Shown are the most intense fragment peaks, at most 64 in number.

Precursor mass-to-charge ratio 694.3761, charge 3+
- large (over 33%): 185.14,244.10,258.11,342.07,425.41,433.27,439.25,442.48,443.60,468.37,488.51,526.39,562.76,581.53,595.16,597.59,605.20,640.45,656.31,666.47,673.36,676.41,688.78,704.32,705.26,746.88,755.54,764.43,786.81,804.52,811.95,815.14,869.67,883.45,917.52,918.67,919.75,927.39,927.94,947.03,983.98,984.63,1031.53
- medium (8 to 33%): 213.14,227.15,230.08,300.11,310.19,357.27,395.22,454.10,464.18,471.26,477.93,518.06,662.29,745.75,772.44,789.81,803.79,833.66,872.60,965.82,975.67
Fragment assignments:
mz,ion
244.10,y(2)
883.45,y(8)
927.94,y(17)^2+
227.15,b(2)
342.07,b(3)
439.25,b(4)
919.75,b(17)^2+
673.36,y(6) or b(6)
984.63,y(18)^2+ or b(9)
688.78,precursor-H2O^3+
Top hit: ILDPAYPDVTLPLNSEVPK 99%
Modifications: none; Molecular formula: C96H153N21O30; Theoretical neutral mass: 2080.1092 Da; Precursor mass error: -1.3 ppm; Bonds covered: 5 of 18; Precursor neutral mass: 2080.106 Da; Residues the ladder does not order: A5-L11, P12-V17, P18-K19

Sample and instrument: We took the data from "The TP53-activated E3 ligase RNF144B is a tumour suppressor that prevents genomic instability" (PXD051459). The biological material was derived from Mus musculus. Recorded for this sample: material: oncogene-expressing (E1A, HRas G12V) mouse embryonic fibroblasts; genotype: control shRNA (Renilla); medium: DMEM with 10% FBS. For digestion, trypsin was used. MS instrument: Orbitrap Eclipse | fragmentation: HCD. MS2 resolution: low (0.5 m/z tolerance).